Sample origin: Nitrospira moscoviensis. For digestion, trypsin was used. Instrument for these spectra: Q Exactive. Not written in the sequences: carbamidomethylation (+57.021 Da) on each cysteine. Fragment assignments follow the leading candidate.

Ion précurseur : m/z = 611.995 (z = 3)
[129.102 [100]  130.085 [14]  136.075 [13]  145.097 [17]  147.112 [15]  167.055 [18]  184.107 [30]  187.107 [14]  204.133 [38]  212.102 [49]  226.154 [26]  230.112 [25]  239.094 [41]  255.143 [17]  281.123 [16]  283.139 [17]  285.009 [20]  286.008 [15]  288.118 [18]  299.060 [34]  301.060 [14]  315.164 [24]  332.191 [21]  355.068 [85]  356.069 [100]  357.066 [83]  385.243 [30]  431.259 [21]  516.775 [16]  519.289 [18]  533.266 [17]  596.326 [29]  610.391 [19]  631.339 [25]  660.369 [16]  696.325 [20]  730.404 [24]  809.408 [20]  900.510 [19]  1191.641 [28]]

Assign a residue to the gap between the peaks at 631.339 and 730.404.
The interval measures 99.065 and matches valine (V), residue mass 99.068.

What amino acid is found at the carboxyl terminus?
Lysine, written K.

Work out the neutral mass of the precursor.
1832.963 Da, obtained as 3 × (m/z − 1.00728).

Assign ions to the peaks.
[(147.112, "y1 +K"), (204.133, "y2 +G"), (332.191, "y3 +Q"), (431.259, "y4 +V"), (631.339, "y6 +AE"), (730.404, "y7 +V"), (900.510, "y9 +GI"), (519.289, "y10²⁺ +H"), (1191.641, "y12 +PG"), (596.326, "y12²⁺"), (660.369, "y13²⁺ +K"), (230.112, "b3 +AGT"), (129.102, "y1-H2O"), (130.085, "y1-NH3"), (187.107, "y2-NH3"), (315.164, "y3-NH3"), (212.102, "b3-H2O"), (283.139, "b4-H2O"), (288.118, "int(TAD)")]

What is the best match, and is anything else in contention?
AGTADVKPGHGIVAEVQGK, 99%

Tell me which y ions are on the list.
y1, y2, y3, y4, y6, y7, y9, y10, y12 and y13.

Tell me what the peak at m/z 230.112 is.
The peak at m/z 230.112 is assigned to b3, which represents the first 3 residues (AGT), charge 1+.

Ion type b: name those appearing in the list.
b3.

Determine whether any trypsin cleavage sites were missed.
Missed sites: 0.